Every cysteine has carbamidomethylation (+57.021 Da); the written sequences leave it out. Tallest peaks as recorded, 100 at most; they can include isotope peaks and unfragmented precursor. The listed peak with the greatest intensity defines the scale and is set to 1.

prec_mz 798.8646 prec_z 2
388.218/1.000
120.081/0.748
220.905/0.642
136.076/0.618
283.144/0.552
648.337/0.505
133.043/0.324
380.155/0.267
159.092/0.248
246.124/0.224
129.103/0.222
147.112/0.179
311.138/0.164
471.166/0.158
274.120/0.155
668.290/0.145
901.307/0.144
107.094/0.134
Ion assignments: y1 +K = 147.112 | y4 +PSG = 388.218 | y6 +PY = 648.337 | b2 +FY = 311.138 | b3 +C = 471.166 | y1-H2O = 129.103 | a2 = 283.144 | internal CL-CO = 246.124 | internal CL = 274.120 | imm F = 120.081 | imm C(cam) = 133.043 | imm Y = 136.076
Top candidate: FYCLSMFPYPSGK (0.90)
PTMs: only the fixed ones
Precursor mass error: -0.4 ppm
Explained intensity: 75%
Residues whose order the peaks leave open: F1-Y2, L4-F7, P8-Y9, P10-G12

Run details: Proteins were subjected to digestion with trypsin. The experiment used Orbitrap Fusion as its mass spectrometer. These are deconvoluted peaks, so an ion of higher charge, the precursor included, can appear at its 1+ m/z.